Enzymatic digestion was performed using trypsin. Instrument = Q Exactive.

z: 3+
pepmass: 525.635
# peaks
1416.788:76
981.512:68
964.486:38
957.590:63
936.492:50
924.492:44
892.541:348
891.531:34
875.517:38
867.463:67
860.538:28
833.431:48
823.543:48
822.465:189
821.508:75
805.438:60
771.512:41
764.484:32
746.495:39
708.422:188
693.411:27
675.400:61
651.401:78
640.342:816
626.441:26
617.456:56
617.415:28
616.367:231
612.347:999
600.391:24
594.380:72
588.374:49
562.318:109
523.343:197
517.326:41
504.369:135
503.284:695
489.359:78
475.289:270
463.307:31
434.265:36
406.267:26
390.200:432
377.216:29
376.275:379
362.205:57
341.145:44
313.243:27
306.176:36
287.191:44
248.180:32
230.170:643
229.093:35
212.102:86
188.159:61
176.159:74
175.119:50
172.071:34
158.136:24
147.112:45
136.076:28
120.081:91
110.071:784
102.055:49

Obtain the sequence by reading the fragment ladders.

Precursor (3+) at m/z 525.635: neutral mass 1573.883 Da.

The y-ion series, read from the C-terminus, with a start of 19.018 (water plus a proton):
y1 376.275: +357.257 = K(+229.16)
y2 523.343: +147.068 = F
y3 594.380: +71.037 = A
y4 651.401: +57.021 = G
y5 708.422: +57.021 = G
y6 822.465: +114.043 = N
Subtracting the last y ion from MH+: 752.43 = a gap of unknown composition

b series, read from the N-terminus, starting from a proton (1.007):
b1 390.200: +389.193 = C(+57.02) with the terminal +229.16
b2 503.284: +113.084 = L/I
b3 640.342: +137.058 = H
b5 867.463: +227.121 = a gap that fits A + R, or L/I + N, or Q + V (order open)
b6 924.492: +57.029 = G
b7 981.512: +57.020 = G
The gap from the last b ion to the whole peptide (MH+, less water) is 575.37, which corresponds to a gap of unknown composition

Between the cleavages of b 640.342 and y 822.465, by the precursor mass: 113.09 = L/I

Peptide: [+229.1629]-C[+57.0215]LHINGGAFK[+229.1629] | calculated mass: 1573.880 Da. These steps cannot tell L from I.

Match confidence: confident
Ions assigned:
mz,ion
612.347,a3
640.342,b3
110.071,immonium H
503.284,b2
230.170,whole tag
390.200,b1
376.275,y1
475.289,a2
523.343,y2
822.465,y6
708.422,y5
120.081,immonium F
651.401,y4
594.380,y3
981.512,b7
867.463,b5
805.438,y6-17
362.205,a1
924.492,b6
964.486,b7-17
229.093,internal-NGG
172.071,internal-NG
377.216,b4^2